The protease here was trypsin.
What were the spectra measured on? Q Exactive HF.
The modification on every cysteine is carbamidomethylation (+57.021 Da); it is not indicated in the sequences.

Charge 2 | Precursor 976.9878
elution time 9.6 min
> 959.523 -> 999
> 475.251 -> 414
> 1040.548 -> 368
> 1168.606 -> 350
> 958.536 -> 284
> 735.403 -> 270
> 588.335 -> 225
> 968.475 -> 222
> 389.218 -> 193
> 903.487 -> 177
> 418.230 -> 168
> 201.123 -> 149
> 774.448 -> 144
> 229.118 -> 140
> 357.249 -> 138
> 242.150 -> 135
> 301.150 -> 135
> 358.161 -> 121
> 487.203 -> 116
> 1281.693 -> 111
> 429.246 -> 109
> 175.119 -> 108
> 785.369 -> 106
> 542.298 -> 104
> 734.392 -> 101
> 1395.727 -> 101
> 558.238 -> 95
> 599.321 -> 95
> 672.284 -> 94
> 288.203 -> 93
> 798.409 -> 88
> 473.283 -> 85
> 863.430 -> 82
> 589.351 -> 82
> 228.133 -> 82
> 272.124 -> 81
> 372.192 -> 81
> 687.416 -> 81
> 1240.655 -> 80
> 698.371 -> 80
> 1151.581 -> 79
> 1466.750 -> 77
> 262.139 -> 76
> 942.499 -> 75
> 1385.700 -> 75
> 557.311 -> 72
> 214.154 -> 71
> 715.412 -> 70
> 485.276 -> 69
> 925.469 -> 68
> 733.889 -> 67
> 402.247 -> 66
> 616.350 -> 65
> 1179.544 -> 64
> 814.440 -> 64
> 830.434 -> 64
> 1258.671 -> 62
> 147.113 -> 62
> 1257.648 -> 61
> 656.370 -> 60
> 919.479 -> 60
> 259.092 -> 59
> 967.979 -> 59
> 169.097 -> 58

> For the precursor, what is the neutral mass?
1951.961 Da, obtained as 2 × (m/z − 1.00728).

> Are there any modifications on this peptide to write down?
Nope.

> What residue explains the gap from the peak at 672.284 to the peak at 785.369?
Observed 113.085, residue mass 113.084, matched to leucine or isoleucine (L/I).

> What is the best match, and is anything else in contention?
* DLEEANIQHESTLANLR, probability 99%

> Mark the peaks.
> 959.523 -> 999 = ?
> 475.251 -> 414 = ?
> 1040.548 -> 368 = y9
> 1168.606 -> 350 = y10
> 958.536 -> 284 = ?
> 735.403 -> 270 = ?
> 588.335 -> 225 = ?
> 968.475 -> 222 = p-NH3^2
> 389.218 -> 193 = ?
> 903.487 -> 177 = y8
> 418.230 -> 168 = ?
> 201.123 -> 149 = a2
> 774.448 -> 144 = y7
> 229.118 -> 140 = b2
> 357.249 -> 138 = ?
> 242.150 -> 135 = ?
> 301.150 -> 135 = ?
> 358.161 -> 121 = b3
> 487.203 -> 116 = b4
> 1281.693 -> 111 = y11
> 429.246 -> 109 = ?
> 175.119 -> 108 = y1
> 785.369 -> 106 = b7
> 542.298 -> 104 = ?
> 734.392 -> 101 = y13^2+i
> 1395.727 -> 101 = y12
> 558.238 -> 95 = b5
> 599.321 -> 95 = ?
> 672.284 -> 94 = b6
> 288.203 -> 93 = y2
> 798.409 -> 88 = y14^2
> 473.283 -> 85 = y4
> 863.430 -> 82 = ?
> 589.351 -> 82 = ?
> 228.133 -> 82 = ?
> 272.124 -> 81 = ?
> 372.192 -> 81 = ?
> 687.416 -> 81 = y6
> 1240.655 -> 80 = ?
> 698.371 -> 80 = y12^2
> 1151.581 -> 79 = y10-NH3
> 1466.750 -> 77 = ?
> 262.139 -> 76 = ?
> 942.499 -> 75 = ?
> 1385.700 -> 75 = ?
> 557.311 -> 72 = ?
> 214.154 -> 71 = ?
> 715.412 -> 70 = ?
> 485.276 -> 69 = ?
> 925.469 -> 68 = ?
> 733.889 -> 67 = y13^2
> 402.247 -> 66 = y3
> 616.350 -> 65 = ?
> 1179.544 -> 64 = ?
> 814.440 -> 64 = ?
> 830.434 -> 64 = ?
> 1258.671 -> 62 = ?
> 147.113 -> 62 = ?
> 1257.648 -> 61 = ?
> 656.370 -> 60 = ?
> 919.479 -> 60 = y16^2
> 259.092 -> 59 = ?
> 967.979 -> 59 = p-H2O^2
> 169.097 -> 58 = ?

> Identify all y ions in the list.
y1, y2, y3, y4, y6, y7, y8, y9, y10, y11, y12, y13, y14 and y16.

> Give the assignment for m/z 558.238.
Assignment for m/z 558.238: b5, i.e. the first 5 residues (DLEEA), charge 1+.

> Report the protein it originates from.
Myosin heavy chain isoform L (Mhc, A0A1B1NJ80, Locusta migratoria), residues 1184 to 1200; number of other genes with the same peptide: 1.